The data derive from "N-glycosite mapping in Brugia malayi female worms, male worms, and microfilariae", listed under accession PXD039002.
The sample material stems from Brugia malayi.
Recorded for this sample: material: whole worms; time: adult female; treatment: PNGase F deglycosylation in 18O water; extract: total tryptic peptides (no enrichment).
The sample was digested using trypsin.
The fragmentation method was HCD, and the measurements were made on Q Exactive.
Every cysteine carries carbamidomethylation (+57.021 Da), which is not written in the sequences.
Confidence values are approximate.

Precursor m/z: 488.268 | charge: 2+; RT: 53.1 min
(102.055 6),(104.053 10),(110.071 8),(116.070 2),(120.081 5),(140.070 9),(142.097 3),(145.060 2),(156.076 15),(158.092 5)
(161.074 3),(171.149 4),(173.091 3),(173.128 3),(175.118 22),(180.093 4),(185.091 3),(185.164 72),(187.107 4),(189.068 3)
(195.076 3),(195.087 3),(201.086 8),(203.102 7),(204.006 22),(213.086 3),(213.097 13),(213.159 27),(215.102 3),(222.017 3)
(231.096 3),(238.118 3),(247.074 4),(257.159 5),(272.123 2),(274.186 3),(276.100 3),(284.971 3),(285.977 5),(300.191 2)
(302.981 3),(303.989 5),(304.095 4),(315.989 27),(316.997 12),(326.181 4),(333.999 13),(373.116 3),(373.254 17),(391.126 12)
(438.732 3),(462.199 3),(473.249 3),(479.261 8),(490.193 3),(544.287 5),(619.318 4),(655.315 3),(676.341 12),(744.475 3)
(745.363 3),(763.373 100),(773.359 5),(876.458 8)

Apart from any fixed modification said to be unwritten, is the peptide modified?
Modifications to report: none.

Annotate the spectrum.
175.12 y1 | 274.19 y2 | 373.25 y3 | 619.32 y5 | 676.34 y6 | 763.37 y7 | 876.46 y8 | 438.73 y8²⁺ | 213.16 b2 | 300.19 b3 | 158.09 y1-NH3 | 257.16 y2-NH3 | 745.36 y7-H2O | 185.16 a2 | 479.26 prec-H2O²⁺ | 145.06 internal SG | 161.07 internal GM-CO | 187.11 internal DV-CO | 189.07 internal GM | 215.10 internal DV | 247.07 internal MD | 276.10 internal SGM | 304.10 internal GMD | 391.13 internal SGMD | 104.05 Imm-M

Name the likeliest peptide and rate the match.
VLSGMDVVR (confidence 99%)

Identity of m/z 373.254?
Ion y3 is the peak at m/z 373.254: the last 3 residues (VVR), charge 1+.

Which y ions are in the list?
y1, y2, y3, y5, y6, y7 and y8.

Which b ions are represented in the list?
b2 and b3.

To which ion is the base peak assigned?
Assignment for m/z 763.373: y7, i.e. the last 7 residues (SGMDVVR), charge 1+.